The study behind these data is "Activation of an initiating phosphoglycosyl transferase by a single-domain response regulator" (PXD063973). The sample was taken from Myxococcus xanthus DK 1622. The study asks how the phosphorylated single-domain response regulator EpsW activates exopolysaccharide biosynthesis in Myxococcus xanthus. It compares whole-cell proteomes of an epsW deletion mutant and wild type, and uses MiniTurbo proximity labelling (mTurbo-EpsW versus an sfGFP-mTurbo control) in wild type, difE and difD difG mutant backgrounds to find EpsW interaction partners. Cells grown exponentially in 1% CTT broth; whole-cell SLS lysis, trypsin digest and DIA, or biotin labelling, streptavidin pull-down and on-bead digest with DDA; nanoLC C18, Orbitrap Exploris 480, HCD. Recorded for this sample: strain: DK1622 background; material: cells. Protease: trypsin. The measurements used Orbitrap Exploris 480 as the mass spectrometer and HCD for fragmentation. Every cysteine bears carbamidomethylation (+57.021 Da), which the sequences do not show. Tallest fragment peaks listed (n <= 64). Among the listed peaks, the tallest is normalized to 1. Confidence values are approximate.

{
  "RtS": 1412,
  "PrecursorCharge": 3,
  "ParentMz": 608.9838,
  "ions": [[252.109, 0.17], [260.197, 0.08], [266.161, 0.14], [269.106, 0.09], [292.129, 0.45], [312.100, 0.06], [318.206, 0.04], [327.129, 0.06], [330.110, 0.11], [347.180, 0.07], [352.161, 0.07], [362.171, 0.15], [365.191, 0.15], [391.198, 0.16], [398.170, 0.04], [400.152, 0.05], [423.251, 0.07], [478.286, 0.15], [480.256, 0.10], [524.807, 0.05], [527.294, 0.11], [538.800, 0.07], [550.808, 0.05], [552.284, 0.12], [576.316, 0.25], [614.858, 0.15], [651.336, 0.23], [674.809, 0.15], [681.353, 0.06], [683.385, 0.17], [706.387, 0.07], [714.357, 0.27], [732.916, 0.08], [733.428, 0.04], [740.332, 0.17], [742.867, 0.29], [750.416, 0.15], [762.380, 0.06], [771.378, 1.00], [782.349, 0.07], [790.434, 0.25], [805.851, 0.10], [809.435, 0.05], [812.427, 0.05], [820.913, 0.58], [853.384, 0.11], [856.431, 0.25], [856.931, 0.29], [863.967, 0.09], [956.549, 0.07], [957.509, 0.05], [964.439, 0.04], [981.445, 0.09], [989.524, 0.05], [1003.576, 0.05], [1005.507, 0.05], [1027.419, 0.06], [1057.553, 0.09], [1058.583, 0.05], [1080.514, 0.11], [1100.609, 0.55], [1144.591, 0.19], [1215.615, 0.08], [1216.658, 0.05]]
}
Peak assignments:
- 260.197: y2 +LK
- 809.435: y6
- 1057.553: y8 +TF
- 1215.615: y10 +AS
- 714.357: y12^2+ +PD
- 742.867: y13^2+ +G
- 771.378: y14^2+ +G
- 820.913: y15^2+ +V
- 856.431: y16^2+ +A
- 681.353: b8
- 1144.591: b12
- 762.380: y14-H2O^2+
- 327.129: int. GGPD
- 856.931: y16^2+ 13C
Peptide matches:
1. IAVGGPDASTFKEEYLK, probability 99%
Cleavages seen: 11 of 16
Species: Myxococcus xanthus
Likely also present: ESMMMHVQAMNDFQK (3+, m/z 609.60): y6 782.349, y7 853.384, y8 981.445, y9 1080.514